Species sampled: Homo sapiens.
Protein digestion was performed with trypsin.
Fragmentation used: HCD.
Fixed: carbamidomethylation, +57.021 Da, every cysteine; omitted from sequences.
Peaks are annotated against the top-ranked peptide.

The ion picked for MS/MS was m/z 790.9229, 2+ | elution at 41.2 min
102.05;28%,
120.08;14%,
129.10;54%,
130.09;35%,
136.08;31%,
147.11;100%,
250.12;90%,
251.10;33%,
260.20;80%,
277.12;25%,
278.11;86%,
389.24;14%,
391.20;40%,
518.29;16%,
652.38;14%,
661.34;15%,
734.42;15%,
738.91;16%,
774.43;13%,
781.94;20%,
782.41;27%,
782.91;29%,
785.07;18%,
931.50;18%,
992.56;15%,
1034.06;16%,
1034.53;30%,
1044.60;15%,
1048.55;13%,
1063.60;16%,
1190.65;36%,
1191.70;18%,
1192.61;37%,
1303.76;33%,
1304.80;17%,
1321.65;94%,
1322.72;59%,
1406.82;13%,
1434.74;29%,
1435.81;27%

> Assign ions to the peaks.
y1 (147.11); y2 (260.20); y3 (389.24); y4 (518.29); y10 (1190.65); y11 (1303.76); y11²⁺ (652.38); b2 (278.11); b3 (391.20); b10 (1192.61); b11 (1321.65); b11²⁺ (661.34); b12 (1434.74); y1-H2O (129.10); y1-NH3 (130.09); a2 (250.12); precursor-NH3²⁺ (782.41); E immonium (102.05); F immonium (120.08); Y immonium (136.08); precursor-NH3²⁺ M+1 (782.91)

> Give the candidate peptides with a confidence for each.
  NYIFLRNAAEELK (confidence 99%)

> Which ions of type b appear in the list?
b2, b3, b10, b11 and b12.

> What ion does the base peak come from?
Peak m/z 147.11 -> y1: the last residue (K), charge 1+.